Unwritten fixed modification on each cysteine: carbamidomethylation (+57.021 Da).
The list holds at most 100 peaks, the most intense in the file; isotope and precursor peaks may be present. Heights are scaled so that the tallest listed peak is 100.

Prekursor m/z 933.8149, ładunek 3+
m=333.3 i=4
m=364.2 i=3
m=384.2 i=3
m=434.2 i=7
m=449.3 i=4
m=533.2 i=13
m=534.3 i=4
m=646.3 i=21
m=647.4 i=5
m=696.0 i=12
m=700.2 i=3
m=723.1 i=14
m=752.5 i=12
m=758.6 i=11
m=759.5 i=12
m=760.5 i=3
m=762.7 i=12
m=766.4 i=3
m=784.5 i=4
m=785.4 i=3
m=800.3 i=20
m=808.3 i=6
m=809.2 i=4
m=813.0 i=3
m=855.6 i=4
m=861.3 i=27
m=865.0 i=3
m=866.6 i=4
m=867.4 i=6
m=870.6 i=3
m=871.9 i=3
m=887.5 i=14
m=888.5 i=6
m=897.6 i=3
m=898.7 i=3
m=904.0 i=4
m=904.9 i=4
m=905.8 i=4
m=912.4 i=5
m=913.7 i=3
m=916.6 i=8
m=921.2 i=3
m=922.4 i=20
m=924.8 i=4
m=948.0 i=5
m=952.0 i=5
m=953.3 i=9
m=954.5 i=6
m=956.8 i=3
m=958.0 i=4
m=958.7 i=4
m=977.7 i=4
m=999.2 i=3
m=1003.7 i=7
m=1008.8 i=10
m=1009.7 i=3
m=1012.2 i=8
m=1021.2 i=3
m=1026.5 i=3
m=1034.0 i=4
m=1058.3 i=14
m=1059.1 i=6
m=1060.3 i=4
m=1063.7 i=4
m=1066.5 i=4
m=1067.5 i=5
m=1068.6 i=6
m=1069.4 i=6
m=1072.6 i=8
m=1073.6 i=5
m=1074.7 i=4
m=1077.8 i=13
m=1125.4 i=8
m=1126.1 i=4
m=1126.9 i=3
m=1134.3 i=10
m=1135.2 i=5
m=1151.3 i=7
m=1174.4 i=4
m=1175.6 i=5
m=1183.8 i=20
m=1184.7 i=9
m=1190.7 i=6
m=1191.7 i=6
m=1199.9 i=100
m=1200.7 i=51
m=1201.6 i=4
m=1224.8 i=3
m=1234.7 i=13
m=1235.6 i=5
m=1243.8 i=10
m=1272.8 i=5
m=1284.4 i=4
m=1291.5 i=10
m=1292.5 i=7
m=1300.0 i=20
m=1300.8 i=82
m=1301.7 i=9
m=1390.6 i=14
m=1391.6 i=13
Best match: SIGGSPGEVICQVAKDENAQLIVTGTR
Match probability: 0.99
Mods: only the fixed ones; Mass error: -0.1 ppm; Matched intensity: 39%; Bonds covered: 16 of 26; Precursor neutral mass: 2798.423 Da
Assigned peaks:
mz,ion
333.3,y3+
434.2,y4+
533.2,y5+
646.3,y6+
759.5,y7+
887.5,y8+
958.7,y9+
1072.6,y10+
723.1,y13++
758.6,y14++
871.9,y16++
952.0,y17++
1008.8,y18++
1058.3,y19++
1199.9,y22++
1300.0,y25++
784.5,b9+
1284.4,b13+
1077.8,b21++
1134.3,b22++
1183.8,b23++
766.4,b9-H2O+
800.3,y22+++ or b16++
534.3,y5+ isotope
647.4,y6+ isotope
760.5,y7+ isotope
888.5,y8+ isotope
1073.6,y10+ isotope

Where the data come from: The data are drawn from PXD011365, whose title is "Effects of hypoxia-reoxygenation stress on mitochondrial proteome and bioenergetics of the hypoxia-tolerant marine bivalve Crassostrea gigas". The sample material stems from Magallana gigas. Recorded for this sample: material: gill mitochondria; extract: phosphoprotein-enriched mitochondrial proteins. Enzyme: trypsin. The fragment scans are low resolution (about ±0.5 m/z).